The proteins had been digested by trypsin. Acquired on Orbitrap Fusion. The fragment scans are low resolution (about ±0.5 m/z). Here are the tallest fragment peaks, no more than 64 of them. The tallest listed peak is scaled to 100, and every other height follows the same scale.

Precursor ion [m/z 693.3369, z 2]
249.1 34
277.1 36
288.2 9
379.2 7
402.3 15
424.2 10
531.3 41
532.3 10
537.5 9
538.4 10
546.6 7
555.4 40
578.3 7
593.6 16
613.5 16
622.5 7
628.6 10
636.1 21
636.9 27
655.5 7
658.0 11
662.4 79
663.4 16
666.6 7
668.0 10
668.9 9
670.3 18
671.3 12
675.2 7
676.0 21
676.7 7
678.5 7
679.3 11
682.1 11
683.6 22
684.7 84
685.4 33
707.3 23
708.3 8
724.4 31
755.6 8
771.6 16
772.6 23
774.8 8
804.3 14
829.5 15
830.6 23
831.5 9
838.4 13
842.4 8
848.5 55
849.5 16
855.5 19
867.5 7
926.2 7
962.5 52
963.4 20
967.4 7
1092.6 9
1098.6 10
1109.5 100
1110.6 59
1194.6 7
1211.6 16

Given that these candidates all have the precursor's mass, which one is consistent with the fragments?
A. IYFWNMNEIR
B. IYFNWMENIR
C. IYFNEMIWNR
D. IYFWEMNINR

It is B, IYFNWMENIR.

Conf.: 99%
Labelled peaks: a2 249.1; b2 277.1; y2 288.2; y3 402.3; b3 424.2; y4 531.3; y4 13C 532.3; b4 538.4; y8(2+) 555.4; y9(2+) 636.9; y5 662.4; y5 13C 663.4; prec-H2O(2+) 684.7; b5-NH3 707.3; b5-NH3 13C 708.3; b5 724.4; b6-NH3 838.4; y6 848.5; y6 13C 849.5; b6 855.5; y7 962.5; y7 13C 963.4; b7-NH3 967.4; b8 1098.6; y8 1109.5; y8 13C 1110.6; b9-NH3 1194.6; b9 1211.6